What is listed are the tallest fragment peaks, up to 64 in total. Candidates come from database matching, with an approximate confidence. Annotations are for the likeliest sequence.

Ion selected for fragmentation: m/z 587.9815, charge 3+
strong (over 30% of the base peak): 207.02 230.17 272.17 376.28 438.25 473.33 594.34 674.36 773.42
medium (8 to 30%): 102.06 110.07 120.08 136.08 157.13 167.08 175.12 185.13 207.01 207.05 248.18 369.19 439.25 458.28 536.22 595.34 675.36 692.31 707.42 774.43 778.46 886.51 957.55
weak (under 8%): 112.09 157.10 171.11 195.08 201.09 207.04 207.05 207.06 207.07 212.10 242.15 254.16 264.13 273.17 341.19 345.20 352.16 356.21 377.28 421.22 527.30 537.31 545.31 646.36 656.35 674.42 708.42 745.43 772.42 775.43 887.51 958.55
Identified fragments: y_1 +R at 175.12; y_2 +P at 272.17; y_4 +EG at 458.28; y_6 +WE at 773.42; y_7 +I at 886.51; y_1-H2O at 157.13; y_2-H2O at 254.16; y_6 13C at 774.43; y_7 13C at 887.51
Potential peptides:
1. (tmt)-C(cam)K(tmt)EIWEEGPR - 0.85
Chemical formula: C72[13C]8H126N18[15N]2O22S; Intensity explained: 23%; Bonds covered: 5 of 9; Protein match: Short transient receptor potential channel 7 (TRPC7, Q9HCX4); Protein positions: 455-464; Residues whose order the peaks leave open: C1-E3, W5-E6, E7-G8

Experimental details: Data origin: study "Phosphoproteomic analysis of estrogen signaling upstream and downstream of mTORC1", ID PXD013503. Organism: Homo sapiens. Conditions of this sample: strain: MCF-7; material: cells; mixed conditions: estrogen; estrogen plus rapamycin. These spectra were measured on Q Exactive. MS2 resolution: low (0.5 m/z tolerance).